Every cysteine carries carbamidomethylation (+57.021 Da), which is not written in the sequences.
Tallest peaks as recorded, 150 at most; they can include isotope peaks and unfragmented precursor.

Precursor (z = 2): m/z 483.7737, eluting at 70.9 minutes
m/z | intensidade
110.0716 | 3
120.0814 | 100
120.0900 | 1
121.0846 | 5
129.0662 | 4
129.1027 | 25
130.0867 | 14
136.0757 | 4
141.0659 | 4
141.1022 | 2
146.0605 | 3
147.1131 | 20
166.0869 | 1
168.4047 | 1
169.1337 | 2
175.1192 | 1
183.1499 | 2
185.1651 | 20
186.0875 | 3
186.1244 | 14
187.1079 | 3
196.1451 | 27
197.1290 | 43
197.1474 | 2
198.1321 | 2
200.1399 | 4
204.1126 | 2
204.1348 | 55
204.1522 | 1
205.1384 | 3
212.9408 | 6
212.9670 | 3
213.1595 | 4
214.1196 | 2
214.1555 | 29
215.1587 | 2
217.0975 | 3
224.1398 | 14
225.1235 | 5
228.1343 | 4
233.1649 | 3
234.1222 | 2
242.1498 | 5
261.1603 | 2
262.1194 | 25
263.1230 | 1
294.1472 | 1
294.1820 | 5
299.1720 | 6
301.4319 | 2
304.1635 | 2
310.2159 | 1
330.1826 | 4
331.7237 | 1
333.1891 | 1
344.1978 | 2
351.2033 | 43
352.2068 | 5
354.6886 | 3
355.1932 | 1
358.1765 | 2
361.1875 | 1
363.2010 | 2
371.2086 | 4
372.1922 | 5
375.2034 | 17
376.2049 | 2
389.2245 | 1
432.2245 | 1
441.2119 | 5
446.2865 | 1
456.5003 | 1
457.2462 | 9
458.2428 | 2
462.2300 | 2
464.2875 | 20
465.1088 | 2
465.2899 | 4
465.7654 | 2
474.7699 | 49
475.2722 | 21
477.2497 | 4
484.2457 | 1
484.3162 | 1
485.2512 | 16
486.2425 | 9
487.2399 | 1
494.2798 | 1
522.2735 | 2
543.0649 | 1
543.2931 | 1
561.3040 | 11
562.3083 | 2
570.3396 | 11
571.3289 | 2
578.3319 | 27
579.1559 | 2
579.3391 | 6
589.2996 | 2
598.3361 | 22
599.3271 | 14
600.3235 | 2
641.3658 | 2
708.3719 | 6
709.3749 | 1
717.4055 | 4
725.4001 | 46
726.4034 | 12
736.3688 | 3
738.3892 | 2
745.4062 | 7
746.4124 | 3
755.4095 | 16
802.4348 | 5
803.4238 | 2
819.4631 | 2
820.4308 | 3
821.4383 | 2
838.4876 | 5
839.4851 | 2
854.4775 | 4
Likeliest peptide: QLFNLFGK (confidence 0.99)
Molecular formula: C47H71N11O11 | Mass error: -0.6 ppm | Intensity explained: 71% | Cleavages seen: 7 of 7 | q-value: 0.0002 | Protein match: Cholesterol 24-hydroxylase (cyp46a1.1, Q504G3) | Position in protein: 116-123 | Organism: Danio rerio | Order not fixed by the main ion series: none
Identified fragments: imm F at 120.0814; imm F iso1 at 121.0846; y1-H2O at 129.1027; y1-NH3 at 130.0867; y1 at 147.1131; y2-H2O at 186.1244; y2-NH3 at 187.1079; internal NL-CO at 200.1399; y2 at 204.1348; y2 iso1 at 205.1384; a2 at 214.1555; a2 iso1 at 215.1587; b2-H2O at 224.1398; b2-NH3 at 225.1235; internal NL at 228.1343; internal LF-CO at 233.1649; internal FN-CO at 234.1222; b2 at 242.1498; internal LF at 261.1603; internal FN at 262.1194; internal FN iso1 at 263.1230; y3 at 351.2033; y3 iso1 at 352.2068; y6-NH3(2+) at 354.6886; y6-NH3(2+) iso1 at 355.1932; y6(2+) at 363.2010; b3-H2O at 371.2086; b3-NH3 at 372.1922; internal LFN at 375.2034; internal LFN iso1 at 376.2049; b3 at 389.2245; internal NLFG at 432.2245; y4 at 464.2875; y4 iso1 at 465.2899; prec-H2O(2+) at 474.7699; prec-H2O(2+) iso1 at 475.2722; b4-NH3 at 486.2425; internal FNLF at 522.2735; y5-NH3 at 561.3040; y5-NH3 iso1 at 562.3083; y5 at 578.3319; y5 iso1 at 579.3391; b5-H2O at 598.3361; b5-NH3 at 599.3271; y6-NH3 at 708.3719; y6-NH3 iso1 at 709.3749; y6 at 725.4001; y6 iso1 at 726.4034; b6-H2O at 745.4062; b6-H2O iso1 at 746.4124; b7-H2O at 802.4348; b7 at 820.4308; b7 iso1 at 821.4383; y7 at 838.4876; y7 iso1 at 839.4851

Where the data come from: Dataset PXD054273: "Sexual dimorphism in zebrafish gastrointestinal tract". Source organism: Danio rerio. Proteins were proteolysed with trypsin. MS/MS on Q Exactive HF, fragmentation by HCD.